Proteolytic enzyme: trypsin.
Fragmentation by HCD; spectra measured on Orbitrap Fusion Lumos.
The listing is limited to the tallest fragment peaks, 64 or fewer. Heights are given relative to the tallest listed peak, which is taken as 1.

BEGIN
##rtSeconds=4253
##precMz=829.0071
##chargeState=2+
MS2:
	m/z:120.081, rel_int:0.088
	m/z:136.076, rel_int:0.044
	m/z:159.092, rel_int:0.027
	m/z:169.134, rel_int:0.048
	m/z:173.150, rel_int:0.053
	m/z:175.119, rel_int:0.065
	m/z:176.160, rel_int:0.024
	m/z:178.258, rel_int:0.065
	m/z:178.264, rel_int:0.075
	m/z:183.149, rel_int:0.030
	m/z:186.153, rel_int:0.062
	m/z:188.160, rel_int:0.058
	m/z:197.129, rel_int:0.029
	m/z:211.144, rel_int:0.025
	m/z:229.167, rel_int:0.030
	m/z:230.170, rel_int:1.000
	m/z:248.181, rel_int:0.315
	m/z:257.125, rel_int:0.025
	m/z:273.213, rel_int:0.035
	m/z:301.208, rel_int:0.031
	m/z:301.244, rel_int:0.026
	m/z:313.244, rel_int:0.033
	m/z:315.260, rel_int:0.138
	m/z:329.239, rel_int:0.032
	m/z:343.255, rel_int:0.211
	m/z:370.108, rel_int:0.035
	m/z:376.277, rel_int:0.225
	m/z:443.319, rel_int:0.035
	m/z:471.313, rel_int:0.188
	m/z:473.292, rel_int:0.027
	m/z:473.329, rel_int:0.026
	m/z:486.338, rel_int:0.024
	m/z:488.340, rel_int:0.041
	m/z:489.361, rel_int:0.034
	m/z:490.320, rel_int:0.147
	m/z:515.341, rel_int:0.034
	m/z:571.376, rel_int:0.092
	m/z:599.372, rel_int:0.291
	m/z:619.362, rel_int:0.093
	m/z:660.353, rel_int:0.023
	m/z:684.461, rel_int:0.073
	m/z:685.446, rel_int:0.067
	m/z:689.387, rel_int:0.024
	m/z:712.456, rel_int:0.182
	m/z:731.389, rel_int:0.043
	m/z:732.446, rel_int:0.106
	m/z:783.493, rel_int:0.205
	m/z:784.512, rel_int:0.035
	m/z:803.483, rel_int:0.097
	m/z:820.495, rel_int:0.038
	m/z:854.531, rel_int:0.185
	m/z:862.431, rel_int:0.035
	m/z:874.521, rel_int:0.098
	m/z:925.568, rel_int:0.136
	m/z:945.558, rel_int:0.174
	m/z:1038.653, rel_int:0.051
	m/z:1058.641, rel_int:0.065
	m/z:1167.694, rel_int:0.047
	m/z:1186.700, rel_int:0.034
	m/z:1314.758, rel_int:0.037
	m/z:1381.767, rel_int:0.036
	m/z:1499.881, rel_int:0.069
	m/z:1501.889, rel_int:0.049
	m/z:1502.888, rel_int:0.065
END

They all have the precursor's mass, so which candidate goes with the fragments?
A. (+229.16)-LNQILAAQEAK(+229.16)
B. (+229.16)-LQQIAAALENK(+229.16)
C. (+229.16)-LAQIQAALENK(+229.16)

The peptide is (+229.16)-LQQIAAALENK(+229.16) (B). The b and y ions that match come to 3 for A, 19 for B and 13 for C.

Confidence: confident, 99%
Ions assigned:
m/z 376.277: y1
m/z 490.320: y2
m/z 619.362: y3
m/z 732.446: y4
m/z 803.483: y5
m/z 874.521: y6
m/z 945.558: y7
m/z 1058.641: y8
m/z 1186.700: y9
m/z 1314.758: y10
m/z 343.255: b1
m/z 471.313: b2
m/z 599.372: b3
m/z 712.456: b4
m/z 783.493: b5
m/z 854.531: b6
m/z 925.568: b7
m/z 1038.653: b8
m/z 1167.694: b9
m/z 473.292: y2-NH3
m/z 315.260: a1
m/z 443.319: a2
m/z 571.376: a3
m/z 684.461: a4
m/z 820.495: p-NH3++
m/z 257.125: int. QQ
m/z 230.170: cleaved tag